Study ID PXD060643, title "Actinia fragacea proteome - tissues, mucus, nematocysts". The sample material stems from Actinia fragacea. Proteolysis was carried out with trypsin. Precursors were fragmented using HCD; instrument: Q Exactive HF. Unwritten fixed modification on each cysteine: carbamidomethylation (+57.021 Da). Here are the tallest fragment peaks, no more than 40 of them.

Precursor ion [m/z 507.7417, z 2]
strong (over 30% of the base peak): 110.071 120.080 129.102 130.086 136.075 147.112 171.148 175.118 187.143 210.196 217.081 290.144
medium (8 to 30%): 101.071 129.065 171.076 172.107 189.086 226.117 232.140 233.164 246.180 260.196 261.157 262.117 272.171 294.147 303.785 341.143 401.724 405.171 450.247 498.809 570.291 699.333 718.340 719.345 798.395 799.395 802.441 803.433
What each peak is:
* 147.11 = y1 +K
* 294.15 = y2 +M(ox)
* 570.29 = y4 +YI
* 699.33 = y5 +E
* 798.40 = y6 +V
* 217.08 = b2 +TD
* 129.10 = y1-H2O
* 130.09 = y1-NH3
* 189.09 = a2
* 136.08 = imm Y
Assignment: TDVEYIM(ox)K (confident, 99%)
Modifications: oxidation on M7
Precursor mass error: -5.0 ppm
Matched intensity: 36%
Backbone bonds with an ion: 5 of 7
Measured neutral mass: 1013.469 Da